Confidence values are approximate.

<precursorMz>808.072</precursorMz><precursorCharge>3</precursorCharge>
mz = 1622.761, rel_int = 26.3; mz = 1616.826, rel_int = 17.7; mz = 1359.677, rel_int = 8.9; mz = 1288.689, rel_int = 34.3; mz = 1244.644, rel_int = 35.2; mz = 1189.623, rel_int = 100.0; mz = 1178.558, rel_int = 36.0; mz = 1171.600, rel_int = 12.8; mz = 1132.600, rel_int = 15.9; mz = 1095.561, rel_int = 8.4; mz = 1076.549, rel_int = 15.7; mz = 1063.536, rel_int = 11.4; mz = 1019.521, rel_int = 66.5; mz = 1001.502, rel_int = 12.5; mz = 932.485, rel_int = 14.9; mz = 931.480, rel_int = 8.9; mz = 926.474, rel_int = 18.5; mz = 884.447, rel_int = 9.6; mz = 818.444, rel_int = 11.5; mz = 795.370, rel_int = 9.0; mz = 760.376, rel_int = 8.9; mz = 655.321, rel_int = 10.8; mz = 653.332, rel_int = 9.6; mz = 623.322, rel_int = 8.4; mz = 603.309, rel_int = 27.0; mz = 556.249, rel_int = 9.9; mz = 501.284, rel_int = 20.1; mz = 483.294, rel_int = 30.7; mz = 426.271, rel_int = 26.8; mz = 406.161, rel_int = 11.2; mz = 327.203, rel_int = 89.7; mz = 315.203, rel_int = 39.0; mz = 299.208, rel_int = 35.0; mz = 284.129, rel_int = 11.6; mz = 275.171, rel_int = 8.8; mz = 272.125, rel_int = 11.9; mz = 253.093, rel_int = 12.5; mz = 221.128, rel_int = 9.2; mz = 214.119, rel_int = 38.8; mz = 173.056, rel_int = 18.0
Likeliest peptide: (+43.01)-EVFHVSAIHDPAFEWIWPAK
Estimated confidence: highly likely
Molecular formula: C117H160N28O29; Share of listed intensity explained: 30%; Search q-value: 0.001; Taxon: Nematostella vectensis
What each peak is: 315.20 -> y(3)+, 501.28 -> y(4)+, 1076.55 -> y(8)+, 1244.64 -> y(10)+, 1359.68 -> y(11)+, 884.45 -> y(15)++, 173.06 -> b(1)+, 272.13 -> b(2)+, 556.25 -> b(4)+, 655.32 -> b(5)+, 926.47 -> b(8)+, 1063.54 -> b(9)+, 1178.56 -> b(10)+, 1622.76 -> b(14)+

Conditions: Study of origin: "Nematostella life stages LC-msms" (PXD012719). Species: Nematostella vectensis. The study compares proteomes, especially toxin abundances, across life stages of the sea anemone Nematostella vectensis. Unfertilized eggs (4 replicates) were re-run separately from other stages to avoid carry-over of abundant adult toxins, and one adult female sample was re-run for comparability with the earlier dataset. Cleaved with trypsin. Acquired on Q Exactive. Note that fragments of known charge are reported as if singly charged.